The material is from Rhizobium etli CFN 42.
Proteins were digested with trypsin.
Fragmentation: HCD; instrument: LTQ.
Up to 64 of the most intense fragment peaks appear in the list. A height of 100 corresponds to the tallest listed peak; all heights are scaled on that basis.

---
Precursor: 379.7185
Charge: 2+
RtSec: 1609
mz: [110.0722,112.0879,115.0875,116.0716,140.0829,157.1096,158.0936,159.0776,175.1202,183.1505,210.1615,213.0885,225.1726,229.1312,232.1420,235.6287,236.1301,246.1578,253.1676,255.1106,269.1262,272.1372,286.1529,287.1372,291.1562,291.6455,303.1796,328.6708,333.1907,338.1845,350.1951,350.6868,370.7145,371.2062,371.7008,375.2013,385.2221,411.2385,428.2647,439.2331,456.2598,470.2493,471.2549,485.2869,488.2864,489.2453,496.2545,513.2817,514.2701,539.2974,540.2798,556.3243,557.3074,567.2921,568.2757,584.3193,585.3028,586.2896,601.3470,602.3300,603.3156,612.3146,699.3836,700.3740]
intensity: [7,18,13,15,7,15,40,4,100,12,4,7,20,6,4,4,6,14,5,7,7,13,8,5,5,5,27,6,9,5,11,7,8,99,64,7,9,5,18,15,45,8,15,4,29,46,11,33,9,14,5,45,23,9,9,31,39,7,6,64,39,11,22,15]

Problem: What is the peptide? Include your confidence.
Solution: RLGEGAR (99%)

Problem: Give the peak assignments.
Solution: 112.0879 -> imm. R-NH3, 157.1096 -> y1-H2O, 158.0936 -> y1-NH3, 175.1202 -> y1, 229.1312 -> y2-NH3, 246.1578 -> y2, 253.1676 -> b2-NH3, 286.1529 -> y3-NH3, 303.1796 -> y3, 370.7145 -> p-H2O^2, 371.2062 -> p-NH3^2, 428.2647 -> a4, 439.2331 -> b4-NH3, 456.2598 -> b4, 485.2869 -> a5, 489.2453 -> y5, 496.2545 -> b5-NH3, 513.2817 -> b5, 556.3243 -> a6, 567.2921 -> b6-NH3, 584.3193 -> b6, 585.3028 -> y6-NH3, 602.3300 -> y6

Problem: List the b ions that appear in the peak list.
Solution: b4, b5 and b6.

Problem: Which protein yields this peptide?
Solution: Probable D-2-hydroxyacid dehydrogenase protein (RHE_CH00138, Q2KDX3), residues 123 to 129.

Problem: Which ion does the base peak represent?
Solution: m/z 175.1202 = y1; the last residue (R), charge 1+.